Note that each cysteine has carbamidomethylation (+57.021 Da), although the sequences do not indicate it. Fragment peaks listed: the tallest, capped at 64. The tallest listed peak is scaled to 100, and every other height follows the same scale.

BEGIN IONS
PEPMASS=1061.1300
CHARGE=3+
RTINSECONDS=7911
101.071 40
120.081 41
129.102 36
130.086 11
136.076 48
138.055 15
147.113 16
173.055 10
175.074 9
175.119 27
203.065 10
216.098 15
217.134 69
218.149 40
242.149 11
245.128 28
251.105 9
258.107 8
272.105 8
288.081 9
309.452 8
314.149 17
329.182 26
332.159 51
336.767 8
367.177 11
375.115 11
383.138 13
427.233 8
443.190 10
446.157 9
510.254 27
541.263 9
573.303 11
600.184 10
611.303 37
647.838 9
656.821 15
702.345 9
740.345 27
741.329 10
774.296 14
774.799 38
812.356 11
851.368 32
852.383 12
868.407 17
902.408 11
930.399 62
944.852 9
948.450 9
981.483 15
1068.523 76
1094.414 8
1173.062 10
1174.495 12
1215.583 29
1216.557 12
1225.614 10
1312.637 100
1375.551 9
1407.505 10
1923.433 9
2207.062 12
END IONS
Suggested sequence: (ac)-CKLEEMGFQDSDGDSQPFSLQETYEAK - strong, 90%
Modifications: acetylation on the N-terminus; Elemental formula: C135H201N33O52S2; Source protein: Septin-8 (SEPTIN8, Q92599); Position in protein: 303-329; Residues the ladder does not order: C1-Q16, Y24-E25
Annotated peaks: 147.11 -> y1 +K; 218.15 -> y2 +A; 510.25 -> y4 +YE; 611.30 -> y5 +T; 740.35 -> y6 +E; 868.41 -> y7 +Q; 981.48 -> y8 +L; 1068.52 -> y9 +S; 1215.58 -> y10 +F; 1312.64 -> y11 +P; 656.82 -> y11^2; 129.10 -> y1-H2O; 130.09 -> y1-NH3; 329.18 -> y3-H2O; 851.37 -> y7-NH3; 173.06 -> int DG; 203.07 -> int DS; 216.10 -> int SQ; 217.13 -> int PF-CO; 242.15 -> int LQ; 245.13 -> int PF; 258.11 -> int QE; 288.08 -> int DGD; 314.15 -> int PFS-H2O; 332.16 -> int PFS; 375.12 -> int DSDG; 573.30 -> int PFSLQ; 702.35 -> int PFSLQE; 101.07 -> immonium Q; 120.08 -> immonium F; 136.08 -> immonium Y

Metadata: Taxon: Homo sapiens. Recorded for this sample: strain: primary human umbilical vein endothelial cells (HUVEC); material: cells; extract: nuclear protein fraction; treatment: untreated control; method: Q Exactive, data-dependent label-free. Proteins were digested with trypsin. These are HCD spectra.